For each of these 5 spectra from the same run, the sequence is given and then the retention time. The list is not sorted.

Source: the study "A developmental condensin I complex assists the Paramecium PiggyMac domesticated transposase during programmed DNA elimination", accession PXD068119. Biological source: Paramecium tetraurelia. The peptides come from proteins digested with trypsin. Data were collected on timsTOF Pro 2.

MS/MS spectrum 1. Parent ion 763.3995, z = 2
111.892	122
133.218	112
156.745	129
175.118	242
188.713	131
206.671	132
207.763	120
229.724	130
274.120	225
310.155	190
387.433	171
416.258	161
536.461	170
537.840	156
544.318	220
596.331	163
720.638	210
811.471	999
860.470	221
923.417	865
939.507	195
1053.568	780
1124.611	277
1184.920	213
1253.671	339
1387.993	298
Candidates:
- IC(+57.02)QANQGPIQIQR 0.99
Fragment assignments: y_7 (811.471), y_9 (1053.568), y_10 (1124.611), y_1 (175.118), b_2 (274.120), y_4 (544.318), y_3 (416.258)
tR = 33.4 min

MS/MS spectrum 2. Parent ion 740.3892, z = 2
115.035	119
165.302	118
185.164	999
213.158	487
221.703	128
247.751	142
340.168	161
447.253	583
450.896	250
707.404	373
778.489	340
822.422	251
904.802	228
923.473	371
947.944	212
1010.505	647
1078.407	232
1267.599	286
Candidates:
- VIEQSTDFLSNVK 0.99
Fragment assignments: a_2 (185.164), y_9 (1010.505), y_4 (447.253), b_2 (213.158), y_6 (707.404), y_8 (923.473), y_11 (1267.599), y_7 (822.422)
tR = 52.7 min

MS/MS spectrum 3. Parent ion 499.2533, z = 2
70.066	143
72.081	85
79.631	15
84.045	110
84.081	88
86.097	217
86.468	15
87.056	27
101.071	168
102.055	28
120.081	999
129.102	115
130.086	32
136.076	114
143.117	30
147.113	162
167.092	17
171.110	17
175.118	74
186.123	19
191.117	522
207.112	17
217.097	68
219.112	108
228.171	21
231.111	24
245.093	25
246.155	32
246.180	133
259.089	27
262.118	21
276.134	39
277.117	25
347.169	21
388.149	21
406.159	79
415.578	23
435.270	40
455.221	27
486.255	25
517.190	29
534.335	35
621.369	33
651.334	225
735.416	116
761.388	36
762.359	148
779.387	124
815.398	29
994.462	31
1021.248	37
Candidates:
- AFQFEEVK 0.90
Fragment assignments: imm F (120.081), a_2 (191.117), y_5 (651.334), imm Q (101.071), y_1 (147.113), y_6-NH3 (762.359), y_2 (246.180), y_6 (779.387), y_1-H2O (129.102), imm E-H2O (84.045), b_2 (219.112), imm K-NH3 (84.081), imm V (72.081), internal FEE (406.159), internal FQ (276.134), y_6-H2O (761.388), y_1-NH3 (130.086), imm E (102.055), y_7-NH3²⁺ (455.221), internal EE (259.089), y_4-H2O (486.255), internal FE (277.117), internal FEE-H2O (388.149), y_2-H2O (228.171), b_3 (347.169)
tR = 42.0 min

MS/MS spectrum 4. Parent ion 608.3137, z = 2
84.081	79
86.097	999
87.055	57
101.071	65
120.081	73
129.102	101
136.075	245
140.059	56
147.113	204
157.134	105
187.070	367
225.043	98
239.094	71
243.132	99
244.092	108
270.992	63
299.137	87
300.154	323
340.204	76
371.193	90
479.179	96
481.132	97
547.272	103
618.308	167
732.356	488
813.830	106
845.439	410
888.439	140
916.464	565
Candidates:
- GEIALNAEEAAK 0.99
Fragment assignments: imm L/I (86.097), y_9 (916.464), y_7 (732.356), y_8 (845.439), b_2 (187.070), b_3 (300.154), y_1 (147.113), y_6 (618.308), y_5 (547.272), y_1-H2O (129.102), internal EI (243.132), b_4 (371.193), imm K-NH3 (84.081), imm N (87.055)
tR = 32.7 min

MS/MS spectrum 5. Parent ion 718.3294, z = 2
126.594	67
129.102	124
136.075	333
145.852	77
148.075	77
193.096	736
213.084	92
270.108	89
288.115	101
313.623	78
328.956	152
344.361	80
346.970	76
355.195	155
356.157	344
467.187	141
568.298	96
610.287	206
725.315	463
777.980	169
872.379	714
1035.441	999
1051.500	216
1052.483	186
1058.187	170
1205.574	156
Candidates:
- ETGLYFDQYGSR 0.99
Fragment assignments: y_8 (1035.441), y_7 (872.379), y_6 (725.315), imm Y (136.075), y_5 (610.287), b_3 (288.115), b_2-H2O (213.084), b_3-H2O (270.108)
tR = 50.7 min